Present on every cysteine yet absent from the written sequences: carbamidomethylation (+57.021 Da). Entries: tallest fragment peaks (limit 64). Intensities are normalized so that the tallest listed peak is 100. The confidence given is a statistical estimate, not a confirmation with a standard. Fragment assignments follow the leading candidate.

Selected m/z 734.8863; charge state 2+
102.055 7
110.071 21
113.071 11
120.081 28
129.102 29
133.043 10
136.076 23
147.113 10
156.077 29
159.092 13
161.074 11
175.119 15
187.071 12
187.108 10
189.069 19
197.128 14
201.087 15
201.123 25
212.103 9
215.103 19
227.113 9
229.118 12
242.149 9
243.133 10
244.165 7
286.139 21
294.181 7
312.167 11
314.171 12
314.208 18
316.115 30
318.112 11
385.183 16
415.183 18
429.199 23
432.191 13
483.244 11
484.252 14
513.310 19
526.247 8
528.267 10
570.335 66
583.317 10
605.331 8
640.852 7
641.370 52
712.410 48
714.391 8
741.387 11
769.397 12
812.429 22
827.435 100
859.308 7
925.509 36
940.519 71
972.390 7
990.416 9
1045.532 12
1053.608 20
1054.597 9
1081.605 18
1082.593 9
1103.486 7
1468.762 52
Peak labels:
y1+ +K 147.113
y2+ +F 294.181
y6+ 741.387
y7+ +A 812.429
y8+ +L 925.509
y10+ +GV 1081.605
y12++ +GA 605.331
y13++ +A 640.852
b2+ +GM 189.069
y1-H2O+ 129.102
b7-H2O+ 526.247
a2+ 161.074
prec+ 1468.762
F immonium 120.081
Best candidate: GMAGAGVLAGFDKFK [0.99]
Molecular formula: C67H105N17O18S | Calculated monoisotopic mass: 1467.7544 Da | Mass error: +2.5 ppm | Intensity explained: 22% | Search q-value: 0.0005 | Precursor neutral mass: 1467.758 Da

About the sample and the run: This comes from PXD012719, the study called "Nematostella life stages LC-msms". Sample species: Nematostella vectensis. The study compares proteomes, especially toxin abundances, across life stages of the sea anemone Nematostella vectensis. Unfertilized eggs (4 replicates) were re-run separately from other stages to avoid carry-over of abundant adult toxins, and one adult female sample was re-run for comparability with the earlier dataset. Proteolytic enzyme: trypsin. These spectra were measured on Q Exactive. Processing: isotope clusters collapsed and converted to charge 1; other peaks left as measured.